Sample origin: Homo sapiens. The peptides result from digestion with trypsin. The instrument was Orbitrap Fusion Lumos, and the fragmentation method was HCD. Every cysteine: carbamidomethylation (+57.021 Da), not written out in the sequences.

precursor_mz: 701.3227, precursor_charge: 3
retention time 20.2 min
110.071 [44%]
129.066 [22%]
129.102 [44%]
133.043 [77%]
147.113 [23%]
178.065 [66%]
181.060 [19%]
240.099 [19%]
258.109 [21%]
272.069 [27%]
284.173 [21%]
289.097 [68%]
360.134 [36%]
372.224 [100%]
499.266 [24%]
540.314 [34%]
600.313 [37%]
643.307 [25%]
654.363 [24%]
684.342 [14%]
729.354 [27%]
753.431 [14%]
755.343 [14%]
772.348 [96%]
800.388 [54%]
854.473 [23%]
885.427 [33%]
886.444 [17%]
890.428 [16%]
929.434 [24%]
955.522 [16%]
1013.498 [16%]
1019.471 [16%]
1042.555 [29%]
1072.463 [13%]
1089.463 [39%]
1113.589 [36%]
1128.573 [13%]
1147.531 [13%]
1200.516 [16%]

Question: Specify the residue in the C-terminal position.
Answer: Lysine, written K.

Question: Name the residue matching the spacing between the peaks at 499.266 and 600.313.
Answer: The peaks are 101.047 apart, matching threonine (T) with residue mass 101.048.

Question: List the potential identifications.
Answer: KQEEGAEIQCEAETGGTHK
Match confidence: 99%
Also possible: none in contention

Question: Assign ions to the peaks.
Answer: 147.11 [y1 +K]; 284.17 [y2 +H]; 499.27 [y5 +GGT]; 600.31 [y6 +T]; 729.35 [y7 +E]; 800.39 [y8 +A]; 929.43 [y9 +E]; 1089.46 [y10 +C]; 643.31 [b6]; 772.35 [b7 +E]; 885.43 [b8 +I]; 1013.50 [b9 +Q]; 129.10 [y1-18]; 240.10 [internal EGA-18]; 258.11 [internal EGA]; 110.07 [immonium H]; 133.04 [immonium C(cam)]

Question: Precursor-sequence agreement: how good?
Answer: The error is +3.8 ppm relative to the theoretical m/z of 701.3200.

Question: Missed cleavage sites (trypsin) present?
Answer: The chain stayed uncut after K1, which makes 1.